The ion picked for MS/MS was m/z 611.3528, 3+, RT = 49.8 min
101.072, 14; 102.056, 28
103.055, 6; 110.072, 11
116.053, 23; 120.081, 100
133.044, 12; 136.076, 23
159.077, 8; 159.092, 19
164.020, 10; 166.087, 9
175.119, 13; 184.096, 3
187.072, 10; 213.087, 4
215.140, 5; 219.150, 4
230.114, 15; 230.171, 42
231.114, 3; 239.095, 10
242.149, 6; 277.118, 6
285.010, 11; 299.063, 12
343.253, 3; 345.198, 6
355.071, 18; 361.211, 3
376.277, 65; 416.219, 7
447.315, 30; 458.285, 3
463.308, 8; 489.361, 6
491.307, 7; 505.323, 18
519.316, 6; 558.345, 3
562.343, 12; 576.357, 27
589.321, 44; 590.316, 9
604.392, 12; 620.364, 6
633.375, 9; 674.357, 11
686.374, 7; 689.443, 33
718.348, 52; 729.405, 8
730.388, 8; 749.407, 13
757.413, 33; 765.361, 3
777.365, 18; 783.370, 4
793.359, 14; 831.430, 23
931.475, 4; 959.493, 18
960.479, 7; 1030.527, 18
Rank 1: [TMT6plex]-TEEELQAILEAK[TMT6plex] (prob. 99%)
Molecular formula: C75[13C]8H140N16[15N]2O27
Mass error: +1.2 ppm
From protein: Suppressor of SWI4 1 homolog (PPAN, Q9NQ55)
Position in protein: 304-315
Organism: Homo sapiens
Order not shown by the fragments: T1-E4
Matched peaks: [(376.28, "y1+ +K[TMT6plex]"), (447.32, "y2+ +A"), (576.36, "y3+ +E"), (689.44, "y4+ +L"), (718.35, "b4+"), (831.43, "b5+ +L"), (959.49, "b6+ +Q"), (1030.53, "b7+ +A"), (558.35, "y3-H2O+"), (101.07, "imm Q"), (102.06, "imm E"), (230.17, "intact tag")]

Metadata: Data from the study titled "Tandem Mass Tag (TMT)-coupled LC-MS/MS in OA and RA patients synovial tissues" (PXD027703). The sample derives from Homo sapiens. The sample: run type: fraction series; material: synovial tissue; mixed groups: rheumatoid arthritis pools and osteoarthritis pools; extract: high pH reversed-phase peptide fraction. The peptides result from digestion with trypsin. The spectra come from Q Exactive, and fragmentation was by HCD.